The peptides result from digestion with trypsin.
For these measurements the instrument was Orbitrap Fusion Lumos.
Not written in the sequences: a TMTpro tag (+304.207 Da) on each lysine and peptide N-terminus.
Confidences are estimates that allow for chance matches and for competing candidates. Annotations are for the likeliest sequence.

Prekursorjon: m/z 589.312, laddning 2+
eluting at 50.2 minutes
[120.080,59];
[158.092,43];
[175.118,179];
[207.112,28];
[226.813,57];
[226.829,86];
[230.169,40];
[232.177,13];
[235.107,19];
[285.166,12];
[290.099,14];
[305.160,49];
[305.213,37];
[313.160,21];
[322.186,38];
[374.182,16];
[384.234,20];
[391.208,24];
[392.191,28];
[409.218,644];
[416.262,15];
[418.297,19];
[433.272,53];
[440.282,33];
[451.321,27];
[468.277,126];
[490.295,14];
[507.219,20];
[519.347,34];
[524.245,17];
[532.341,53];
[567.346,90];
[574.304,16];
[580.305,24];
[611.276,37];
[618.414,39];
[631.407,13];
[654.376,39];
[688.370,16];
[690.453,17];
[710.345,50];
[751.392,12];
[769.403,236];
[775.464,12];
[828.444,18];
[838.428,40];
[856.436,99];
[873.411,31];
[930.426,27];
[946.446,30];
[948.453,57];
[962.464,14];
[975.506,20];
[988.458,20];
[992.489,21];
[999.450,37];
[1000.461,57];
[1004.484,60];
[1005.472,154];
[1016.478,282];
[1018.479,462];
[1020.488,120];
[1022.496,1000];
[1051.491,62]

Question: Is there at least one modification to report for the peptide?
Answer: No, there is none to report.

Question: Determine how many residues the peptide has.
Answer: Peptide length = 7 residues.

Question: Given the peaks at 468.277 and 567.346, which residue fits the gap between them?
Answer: The gap comes to 99.069. The residue that fits is valine (V), residue mass 99.068.

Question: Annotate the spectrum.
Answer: 120.080 -> Imm-F, 158.092 -> y1-17, 175.118 -> y1, 290.099 -> int(SDS), 305.160 -> y2-17, 305.213 -> whole tag, 322.186 -> y2, 391.208 -> y3-18, 392.191 -> y3-17, 409.218 -> y3, 440.282 -> a1, 468.277 -> b1, 507.219 -> y4-17, 524.245 -> y4, 567.346 -> b2, 580.305 -> prec-18^2, 611.276 -> y5, 654.376 -> b3, 710.345 -> y6, 751.392 -> b4-18, 769.403 -> b4, 828.444 -> a5, 838.428 -> b5-18, 856.436 -> b5

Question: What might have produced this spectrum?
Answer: YVSDSFR, probability 0.99